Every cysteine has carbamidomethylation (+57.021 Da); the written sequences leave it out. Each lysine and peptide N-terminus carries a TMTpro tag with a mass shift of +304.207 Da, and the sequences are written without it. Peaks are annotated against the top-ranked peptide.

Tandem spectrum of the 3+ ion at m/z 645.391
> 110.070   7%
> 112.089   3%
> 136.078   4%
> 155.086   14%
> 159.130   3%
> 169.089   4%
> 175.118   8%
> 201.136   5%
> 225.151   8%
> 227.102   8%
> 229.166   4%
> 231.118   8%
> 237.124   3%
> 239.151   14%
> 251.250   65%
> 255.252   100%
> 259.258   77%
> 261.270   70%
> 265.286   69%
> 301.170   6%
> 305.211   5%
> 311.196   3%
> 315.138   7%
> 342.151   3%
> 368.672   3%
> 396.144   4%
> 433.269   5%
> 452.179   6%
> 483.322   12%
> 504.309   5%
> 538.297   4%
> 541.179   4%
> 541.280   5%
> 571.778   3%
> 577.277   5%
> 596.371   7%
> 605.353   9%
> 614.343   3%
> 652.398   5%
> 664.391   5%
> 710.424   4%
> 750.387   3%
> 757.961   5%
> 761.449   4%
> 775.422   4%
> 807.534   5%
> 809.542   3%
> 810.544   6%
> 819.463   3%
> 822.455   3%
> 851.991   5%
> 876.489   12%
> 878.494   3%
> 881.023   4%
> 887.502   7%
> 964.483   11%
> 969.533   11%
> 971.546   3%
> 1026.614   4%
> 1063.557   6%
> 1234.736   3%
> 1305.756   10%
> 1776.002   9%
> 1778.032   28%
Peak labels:
y1 175.12
y8 969.53
y10++ 757.96
b3++ 483.32
b5++ 596.37
b6 1305.76
intact tag 305.21
Proposed peptide: DLKPENILLDR
Estimated probability: 80%
Close rivals: DIKPENILIDR, 10%
Neutral mass: 1933.151 Da

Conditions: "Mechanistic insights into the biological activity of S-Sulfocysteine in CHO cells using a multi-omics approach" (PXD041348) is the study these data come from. Sampled organism(s): Cricetulus griseus. Sample conditions: run type: fraction series; strain: CHO-K1 GS; material: cells; extract: tryptic peptides, high pH reversed-phase fraction; fraction: fraction 3. The digesting enzyme was trypsin. Tandem mass spectra were obtained on timsTOF Pro.